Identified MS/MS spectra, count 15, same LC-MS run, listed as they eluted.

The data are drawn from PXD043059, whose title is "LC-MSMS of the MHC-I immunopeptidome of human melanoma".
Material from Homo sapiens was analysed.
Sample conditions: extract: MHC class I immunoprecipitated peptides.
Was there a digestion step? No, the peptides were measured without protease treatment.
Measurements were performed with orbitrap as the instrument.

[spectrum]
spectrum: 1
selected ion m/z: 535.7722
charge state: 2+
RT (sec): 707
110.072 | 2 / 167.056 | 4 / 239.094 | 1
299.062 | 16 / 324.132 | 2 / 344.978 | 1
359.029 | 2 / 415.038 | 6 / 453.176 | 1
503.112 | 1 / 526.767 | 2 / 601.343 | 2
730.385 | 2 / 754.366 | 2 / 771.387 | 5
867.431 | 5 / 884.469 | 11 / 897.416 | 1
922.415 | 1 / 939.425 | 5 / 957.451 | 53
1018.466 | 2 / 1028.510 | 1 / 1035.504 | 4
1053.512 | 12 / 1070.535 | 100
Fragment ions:
- 884.469: y7
- 324.132: b3
- 453.176: b4
- 939.425: b8
- 601.343: y5-NH3
- 730.385: y6-NH3
- 867.431: y7-NH3
- 922.415: b8-NH3
- 526.767: parent-H2O++
- 1070.535: parent
- 110.072: immonium H
Likeliest peptide: GEHESSRRI [fairly confident]
Theoretical neutral mass: 1069.5265 Da
Bond coverage: 4 of 8
Source protein: Fidgetin-like protein 1 (FIGNL1, Q6PIW4)
Residues: 512-520
Measured neutral mass: 1069.530 Da

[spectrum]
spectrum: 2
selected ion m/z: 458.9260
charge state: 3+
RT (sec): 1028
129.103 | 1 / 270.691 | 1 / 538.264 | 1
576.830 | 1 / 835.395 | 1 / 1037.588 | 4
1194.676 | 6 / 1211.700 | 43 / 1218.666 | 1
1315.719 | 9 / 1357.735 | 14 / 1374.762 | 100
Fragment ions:
- 538.264: y4
- 835.395: y7
- 1218.666: y10
- 270.691: b4++
- 1037.588: b9
- 1374.762: parent
Likeliest peptide: RVRKPAEAERY [fairly confident]
Theoretical neutral mass: 1373.7528 Da
Bond coverage: 4 of 10
Source protein: Flotillin-1 (FLOT1, O75955)
Residues: 282-292
Measured neutral mass: 1373.756 Da

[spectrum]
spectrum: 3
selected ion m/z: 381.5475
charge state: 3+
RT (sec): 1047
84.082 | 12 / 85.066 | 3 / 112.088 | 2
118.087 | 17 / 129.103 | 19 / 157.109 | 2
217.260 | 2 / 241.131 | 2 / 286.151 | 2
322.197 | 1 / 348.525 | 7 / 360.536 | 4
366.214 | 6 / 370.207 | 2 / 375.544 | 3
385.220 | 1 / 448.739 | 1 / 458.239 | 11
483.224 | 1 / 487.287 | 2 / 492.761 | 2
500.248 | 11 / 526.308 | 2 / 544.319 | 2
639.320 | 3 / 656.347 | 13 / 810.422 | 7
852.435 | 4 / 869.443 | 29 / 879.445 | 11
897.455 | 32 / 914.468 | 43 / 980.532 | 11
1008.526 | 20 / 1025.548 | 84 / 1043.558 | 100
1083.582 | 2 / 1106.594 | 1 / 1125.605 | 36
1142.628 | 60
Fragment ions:
- 118.087: y1
- 487.287: y5
- 322.197: y6++
- 286.151: b2
- 385.220: b3
- 500.248: b4
- 656.347: b5
- 810.422: b7
- 897.455: b8
- 1025.548: b9
- 483.224: b4-NH3
- 639.320: b5-NH3
- 879.445: b8-H2O
- 1008.526: b9-NH3
- 375.544: parent-H2O+++
- 1142.628: parent
- 370.207: int PGSK
- 84.082: immonium K-NH3
- 112.088: immonium R-NH3
Likeliest peptide: REVDRPGSKV [confident]
Theoretical neutral mass: 1141.6204 Da
Bond coverage: 7 of 9
Source protein: Large ribosomal subunit protein uL3 (RPL3, P39023)
Residues: 58-67
Measured neutral mass: 1141.621 Da

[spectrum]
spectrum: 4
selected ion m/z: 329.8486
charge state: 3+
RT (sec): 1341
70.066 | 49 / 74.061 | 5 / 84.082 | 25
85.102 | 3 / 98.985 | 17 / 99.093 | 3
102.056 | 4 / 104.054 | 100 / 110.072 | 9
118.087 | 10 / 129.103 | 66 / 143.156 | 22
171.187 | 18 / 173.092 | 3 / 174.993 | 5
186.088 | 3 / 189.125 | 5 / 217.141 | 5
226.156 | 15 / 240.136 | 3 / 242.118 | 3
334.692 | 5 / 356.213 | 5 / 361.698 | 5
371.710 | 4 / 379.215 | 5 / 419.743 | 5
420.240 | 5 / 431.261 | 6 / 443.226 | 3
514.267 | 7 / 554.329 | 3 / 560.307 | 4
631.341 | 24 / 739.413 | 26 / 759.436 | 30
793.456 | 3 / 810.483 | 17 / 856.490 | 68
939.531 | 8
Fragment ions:
- 118.087: y1
- 189.125: y2
- 431.261: y4
- 560.307: y5
- 631.341: y6
- 759.436: y7
- 856.490: y8
- 371.710: y7-NH3++
- 419.743: y8-H2O++
- 420.240: y8-NH3++
- 186.088: int NA
- 226.156: int PK
- 443.226: int AEKN
- 554.329: int PKAEK
- 70.066: immonium P
- 84.082: immonium K-NH3
- 102.056: immonium E
- 104.054: immonium M
Likeliest peptide: MPKAEKNAV [confident]
Theoretical neutral mass: 986.5219 Da
Bond coverage: 7 of 8
Source protein: Inosine triphosphate pyrophosphatase (ITPA, Q9BY32)
Residues: 167-175
Measured neutral mass: 986.524 Da

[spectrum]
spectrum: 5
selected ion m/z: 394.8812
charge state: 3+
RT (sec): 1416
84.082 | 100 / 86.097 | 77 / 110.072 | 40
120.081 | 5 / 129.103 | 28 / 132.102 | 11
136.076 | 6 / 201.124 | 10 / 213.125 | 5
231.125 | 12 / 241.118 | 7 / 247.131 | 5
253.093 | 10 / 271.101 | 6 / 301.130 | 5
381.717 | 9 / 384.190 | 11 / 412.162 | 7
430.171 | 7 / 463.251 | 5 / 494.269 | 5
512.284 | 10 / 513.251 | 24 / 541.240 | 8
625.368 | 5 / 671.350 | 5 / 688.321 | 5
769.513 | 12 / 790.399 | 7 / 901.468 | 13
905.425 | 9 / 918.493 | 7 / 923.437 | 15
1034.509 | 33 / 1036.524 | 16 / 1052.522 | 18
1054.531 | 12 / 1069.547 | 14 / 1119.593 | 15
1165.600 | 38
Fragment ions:
- 132.102: y1
- 247.131: y2
- 384.190: y3
- 512.284: y4
- 625.368: y5
- 381.717: y6++
- 463.251: y7++
- 1054.531: y8
- 671.350: b5
- 494.269: y4-H2O
- 1036.524: y8-H2O
- 241.118: b2-NH3
- 541.240: b4-NH3
- 918.493: b7-H2O
- 1034.509: b8-NH3
- 253.093: int HD
- 301.130: int YH
- 412.162: int EYH-H2O
- 430.171: int EYH
- 84.082: immonium K-NH3
- 86.097: immonium L/I
- 110.072: immonium H
- 136.076: immonium Y
Likeliest peptide: KEYHIKHDI [confident]
Theoretical neutral mass: 1181.6193 Da
Bond coverage: 8 of 8
Source protein: Histone acetyltransferase KAT2B (KAT2B, Q92831)
Residues: 594-602
Measured neutral mass: 1181.622 Da

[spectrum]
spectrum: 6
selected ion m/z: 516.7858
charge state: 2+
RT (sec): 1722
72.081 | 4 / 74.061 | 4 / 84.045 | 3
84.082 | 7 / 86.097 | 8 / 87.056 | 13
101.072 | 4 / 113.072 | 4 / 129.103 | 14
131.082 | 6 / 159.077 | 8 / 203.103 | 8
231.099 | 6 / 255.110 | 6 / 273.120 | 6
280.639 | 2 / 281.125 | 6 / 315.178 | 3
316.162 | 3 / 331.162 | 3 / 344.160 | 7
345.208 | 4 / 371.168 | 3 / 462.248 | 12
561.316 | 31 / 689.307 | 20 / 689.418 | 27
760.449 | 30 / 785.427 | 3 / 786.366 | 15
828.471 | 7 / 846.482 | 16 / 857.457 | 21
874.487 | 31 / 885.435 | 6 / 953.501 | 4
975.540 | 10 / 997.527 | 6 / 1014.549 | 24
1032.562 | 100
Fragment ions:
- 462.248: y3
- 561.316: y4
- 689.418: y5
- 345.208: y5++
- 760.449: y6
- 874.487: y7
- 975.540: y8
- 159.077: b2
- 273.120: b3
- 344.160: b4
- 828.471: b8
- 255.110: b3-H2O
- 131.082: a2
- 316.162: a4
- 1032.562: parent
- 72.081: immonium V
- 74.061: immonium T
- 84.082: immonium K-NH3
- 87.056: immonium N
Likeliest peptide: GTNAKVRTW [confident]
Theoretical neutral mass: 1031.5512 Da
Bond coverage: 7 of 8
Source protein: Integrator complex subunit 2 (INTS2, Q9H0H0)
Residues: 308-316
Measured neutral mass: 1031.557 Da

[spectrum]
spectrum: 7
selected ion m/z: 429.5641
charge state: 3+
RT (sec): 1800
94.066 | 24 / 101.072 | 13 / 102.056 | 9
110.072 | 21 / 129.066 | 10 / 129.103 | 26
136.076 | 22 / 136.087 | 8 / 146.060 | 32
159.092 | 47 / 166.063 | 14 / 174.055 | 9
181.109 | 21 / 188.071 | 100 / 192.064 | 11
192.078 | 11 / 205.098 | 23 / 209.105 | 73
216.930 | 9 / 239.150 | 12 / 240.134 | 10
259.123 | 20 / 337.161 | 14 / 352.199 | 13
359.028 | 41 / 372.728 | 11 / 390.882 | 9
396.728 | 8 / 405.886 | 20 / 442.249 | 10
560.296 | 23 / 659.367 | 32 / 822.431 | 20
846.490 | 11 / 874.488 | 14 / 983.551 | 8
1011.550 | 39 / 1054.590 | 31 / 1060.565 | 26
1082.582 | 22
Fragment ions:
- 205.098: y1
- 560.296: y4
- 659.367: y5
- 822.431: y6
- 405.886: y9+++
- 209.105: b2
- 337.161: b3
- 442.249: b7++
- 1011.550: b8
- 1082.582: b9
- 181.109: a2
- 983.551: a8
- 1054.590: a9
- 101.072: immonium Q
- 110.072: immonium H
- 136.076: immonium Y
- 159.092: immonium W
Likeliest peptide: AHQKYVRQAW [confident]
Theoretical neutral mass: 1285.6680 Da
Bond coverage: 9 of 9
Source protein: Large ribosomal subunit protein eL14 (RPL14, P50914)
Residues: 68-77
Measured neutral mass: 1285.670 Da

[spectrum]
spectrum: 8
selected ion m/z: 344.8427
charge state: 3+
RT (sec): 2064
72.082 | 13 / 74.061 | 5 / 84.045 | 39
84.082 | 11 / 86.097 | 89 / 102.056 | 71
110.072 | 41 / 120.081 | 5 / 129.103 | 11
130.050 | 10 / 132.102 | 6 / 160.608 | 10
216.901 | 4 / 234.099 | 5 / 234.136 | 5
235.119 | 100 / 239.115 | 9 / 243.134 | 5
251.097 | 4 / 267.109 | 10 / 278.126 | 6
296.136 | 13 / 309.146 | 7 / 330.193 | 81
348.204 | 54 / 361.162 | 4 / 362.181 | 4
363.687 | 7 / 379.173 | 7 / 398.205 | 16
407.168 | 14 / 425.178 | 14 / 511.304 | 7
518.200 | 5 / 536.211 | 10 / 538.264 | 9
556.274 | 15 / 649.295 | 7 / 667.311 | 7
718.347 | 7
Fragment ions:
- 132.102: y1
- 398.205: y3
- 556.274: y5
- 235.119: b2
- 348.204: b3
- 243.134: y2-H2O
- 538.264: y5-H2O
- 667.311: y6-H2O
- 330.193: b3-H2O
- 239.115: int TH
- 267.109: int HE
- 278.126: int GTH-H2O
- 296.136: int GTH
- 425.178: int EGTH
- 74.061: immonium T
- 84.045: immonium E-H2O
- 86.097: immonium L/I
- 102.056: immonium E
- 110.072: immonium H
Likeliest peptide: HPLEGTHEL [confident]
Theoretical neutral mass: 1031.5036 Da
Bond coverage: 5 of 8
Source protein: Zinc finger CCCH domain-containing protein 7A (ZC3H7A, Q8IWR0)
Residues: 434-442
Measured neutral mass: 1031.506 Da

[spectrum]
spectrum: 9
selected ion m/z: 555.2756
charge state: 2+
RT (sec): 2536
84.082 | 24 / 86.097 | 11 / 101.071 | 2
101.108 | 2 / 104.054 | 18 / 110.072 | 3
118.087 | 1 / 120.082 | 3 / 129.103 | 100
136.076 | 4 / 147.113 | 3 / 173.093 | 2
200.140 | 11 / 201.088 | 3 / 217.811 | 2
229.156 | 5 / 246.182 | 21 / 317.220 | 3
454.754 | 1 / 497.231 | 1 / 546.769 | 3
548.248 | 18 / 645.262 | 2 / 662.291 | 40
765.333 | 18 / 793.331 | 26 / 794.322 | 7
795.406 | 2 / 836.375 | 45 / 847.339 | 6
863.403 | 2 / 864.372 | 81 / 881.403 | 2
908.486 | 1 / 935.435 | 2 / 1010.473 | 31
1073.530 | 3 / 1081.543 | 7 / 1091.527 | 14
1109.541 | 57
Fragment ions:
- 118.087: y1
- 246.182: y2
- 317.220: y3
- 548.248: b4
- 662.291: b5
- 793.331: b6
- 864.372: b7
- 229.156: y2-NH3
- 935.435: y8-H2O
- 645.262: b5-NH3
- 847.339: b7-NH3
- 765.333: a6
- 836.375: a7
- 1109.541: parent
- 84.082: immonium K-NH3
- 101.108: immonium K
- 104.054: immonium M
- 120.082: immonium F
Likeliest peptide: REFDNMAKV [confident]
Theoretical neutral mass: 1108.5335 Da
Bond coverage: 5 of 8
Source protein: Transcription elongation factor A protein-like 4 (TCEAL4, Q96EI5)
Residues: 157-165
Measured neutral mass: 1108.537 Da

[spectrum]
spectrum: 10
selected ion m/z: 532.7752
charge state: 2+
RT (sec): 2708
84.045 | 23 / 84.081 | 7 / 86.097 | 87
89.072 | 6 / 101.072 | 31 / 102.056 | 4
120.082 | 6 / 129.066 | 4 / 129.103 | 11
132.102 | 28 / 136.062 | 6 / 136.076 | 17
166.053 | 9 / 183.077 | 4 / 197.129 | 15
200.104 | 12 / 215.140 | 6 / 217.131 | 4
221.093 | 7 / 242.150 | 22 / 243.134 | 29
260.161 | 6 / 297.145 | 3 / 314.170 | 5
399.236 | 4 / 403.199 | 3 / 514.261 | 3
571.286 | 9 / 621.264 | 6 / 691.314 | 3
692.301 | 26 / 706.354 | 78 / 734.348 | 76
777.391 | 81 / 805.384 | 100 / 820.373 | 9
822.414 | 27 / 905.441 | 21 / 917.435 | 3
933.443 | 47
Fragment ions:
- 132.102: y1
- 260.161: y2
- 822.414: y7
- 243.134: b2
- 399.236: b3
- 514.261: b4
- 571.286: b5
- 734.348: b6
- 805.384: b7
- 403.199: b7++
- 933.443: b8
- 242.150: y2-H2O
- 314.170: y3-NH3
- 215.140: a2
- 706.354: a6
- 777.391: a7
- 200.104: int AQ
- 221.093: int GY
- 84.045: immonium E-H2O
- 86.097: immonium L/I
- 101.072: immonium Q
- 102.056: immonium E
- 136.076: immonium Y
Likeliest peptide: IERDGYAQI [confident]
Theoretical neutral mass: 1063.5298 Da
Bond coverage: 7 of 8
Source protein: Aconitate hydratase, mitochondrial (ACO2, Q99798)
Residues: 427-435
Measured neutral mass: 1063.536 Da

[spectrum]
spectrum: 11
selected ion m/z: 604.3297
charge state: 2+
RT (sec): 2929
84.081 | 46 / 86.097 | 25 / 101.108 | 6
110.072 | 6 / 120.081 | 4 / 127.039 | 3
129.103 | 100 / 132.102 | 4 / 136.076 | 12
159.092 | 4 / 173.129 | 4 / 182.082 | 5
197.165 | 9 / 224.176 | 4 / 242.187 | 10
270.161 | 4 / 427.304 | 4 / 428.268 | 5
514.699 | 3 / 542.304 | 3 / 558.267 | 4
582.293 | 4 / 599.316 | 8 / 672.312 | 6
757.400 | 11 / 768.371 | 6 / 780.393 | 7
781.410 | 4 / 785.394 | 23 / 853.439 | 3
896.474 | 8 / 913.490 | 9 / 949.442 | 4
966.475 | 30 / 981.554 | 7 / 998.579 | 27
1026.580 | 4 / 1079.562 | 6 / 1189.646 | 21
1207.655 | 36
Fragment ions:
- 182.082: y1
- 780.393: y7
- 966.475: y8
- 1079.562: y9
- 242.187: b2
- 428.268: b3
- 542.304: b5
- 913.490: b8
- 1026.580: b9
- 949.442: y8-NH3
- 224.176: b2-H2O
- 896.474: b8-NH3
- 101.108: a1
- 998.579: a9
- 1207.655: parent
- 84.081: immonium K-NH3
- 86.097: immonium L/I
- 136.076: immonium Y
- 159.092: immonium W
Likeliest peptide: KIWGGKENIY [confident]
Theoretical neutral mass: 1206.6397 Da
Bond coverage: 6 of 9
Source protein: UV radiation resistance-associated gene protein (UVRAG, Q9P2Y5)
Residues: 116-125
Measured neutral mass: 1206.645 Da

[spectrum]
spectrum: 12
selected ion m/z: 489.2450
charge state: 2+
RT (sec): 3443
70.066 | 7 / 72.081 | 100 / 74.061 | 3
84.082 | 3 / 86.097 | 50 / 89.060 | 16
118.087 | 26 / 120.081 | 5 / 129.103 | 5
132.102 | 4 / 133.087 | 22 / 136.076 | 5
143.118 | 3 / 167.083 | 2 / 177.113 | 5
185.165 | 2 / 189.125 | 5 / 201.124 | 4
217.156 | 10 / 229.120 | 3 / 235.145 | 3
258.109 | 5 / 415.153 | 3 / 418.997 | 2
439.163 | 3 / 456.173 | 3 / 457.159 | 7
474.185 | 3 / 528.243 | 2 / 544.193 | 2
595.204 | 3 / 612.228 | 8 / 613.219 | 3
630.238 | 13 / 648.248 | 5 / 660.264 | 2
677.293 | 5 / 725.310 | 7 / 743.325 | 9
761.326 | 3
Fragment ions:
- 118.087: y1
- 217.156: y2
- 258.109: b2
- 474.185: b4
- 648.248: b6
- 761.326: b7
- 456.173: b4-H2O
- 457.159: b4-NH3
- 544.193: b5-NH3
- 630.238: b6-H2O
- 743.325: b7-H2O
- 201.124: int SL
- 72.081: immonium V
- 74.061: immonium T
- 86.097: immonium L/I
Likeliest peptide: QETDSSLVV [confident]
Theoretical neutral mass: 976.4713 Da
Bond coverage: 5 of 8
Source protein: Box C/D snoRNA protein 1 (ZNHIT6, Q9NWK9)
Residues: 119-127
Measured neutral mass: 976.475 Da

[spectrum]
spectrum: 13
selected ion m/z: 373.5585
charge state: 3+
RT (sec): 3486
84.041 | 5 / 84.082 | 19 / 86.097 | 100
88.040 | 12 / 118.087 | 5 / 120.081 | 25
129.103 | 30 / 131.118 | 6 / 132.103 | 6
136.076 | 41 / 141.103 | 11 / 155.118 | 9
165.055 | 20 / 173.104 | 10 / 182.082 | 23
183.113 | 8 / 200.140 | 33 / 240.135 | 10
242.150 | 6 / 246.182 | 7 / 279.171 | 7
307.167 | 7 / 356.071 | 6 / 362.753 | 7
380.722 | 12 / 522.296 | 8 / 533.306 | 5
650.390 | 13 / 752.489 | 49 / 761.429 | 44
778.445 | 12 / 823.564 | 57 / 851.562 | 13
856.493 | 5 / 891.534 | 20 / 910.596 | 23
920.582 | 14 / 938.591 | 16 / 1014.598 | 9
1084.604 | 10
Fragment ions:
- 118.087: y1
- 246.182: y2
- 522.296: y4
- 650.390: y5
- 778.445: y6
- 891.534: y7
- 761.429: y6-NH3
- 380.722: y6-H2O++
- 200.140: a2
- 84.082: immonium K-NH3
- 86.097: immonium L/I
- 120.081: immonium F
Likeliest peptide: NIIQKFEKV [confident]
Theoretical neutral mass: 1117.6495 Da
Bond coverage: 6 of 8
Source protein: Beta-galactosidase (GLB1, P16278)
Residues: 352-360
Measured neutral mass: 1117.654 Da

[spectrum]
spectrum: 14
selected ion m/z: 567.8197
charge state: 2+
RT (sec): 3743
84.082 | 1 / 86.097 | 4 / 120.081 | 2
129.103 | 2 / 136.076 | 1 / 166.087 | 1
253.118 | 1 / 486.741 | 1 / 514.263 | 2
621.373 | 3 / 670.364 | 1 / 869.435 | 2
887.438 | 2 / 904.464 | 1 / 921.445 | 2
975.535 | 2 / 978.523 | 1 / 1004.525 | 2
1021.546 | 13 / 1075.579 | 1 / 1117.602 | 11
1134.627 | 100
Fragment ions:
- 621.373: y5
- 978.523: y8
- 514.263: b4
- 670.364: b5
- 904.464: b7
- 887.438: b7-NH3
- 1134.627: parent
- 86.097: immonium L/I
- 120.081: immonium F
Likeliest peptide: RELDRFSVL [fairly confident]
Theoretical neutral mass: 1133.6193 Da
Bond coverage: 4 of 8
Source protein: FAST kinase domain-containing protein 2, mitochondrial (FASTKD2, Q9NYY8)
Residues: 335-343
Measured neutral mass: 1133.625 Da

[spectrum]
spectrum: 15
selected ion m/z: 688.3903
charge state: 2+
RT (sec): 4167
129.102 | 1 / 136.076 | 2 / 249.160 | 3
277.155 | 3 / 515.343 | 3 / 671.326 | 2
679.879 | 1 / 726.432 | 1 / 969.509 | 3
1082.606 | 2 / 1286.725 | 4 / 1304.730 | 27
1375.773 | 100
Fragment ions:
- 515.343: y4
- 277.155: b2
- 1286.725: b10
- 726.432: y6-NH3
- 969.509: y8-NH3
- 1082.606: y9-NH3
- 249.160: a2
- 679.879: parent-NH3++
- 1375.773: parent
- 136.076: immonium Y
Likeliest peptide: YLINEIDRIRA [fairly confident]
Theoretical neutral mass: 1374.7619 Da
Bond coverage: 3 of 10
Source protein: Dystonin (DST, Q03001)
Residues: 981-991
Measured neutral mass: 1374.766 Da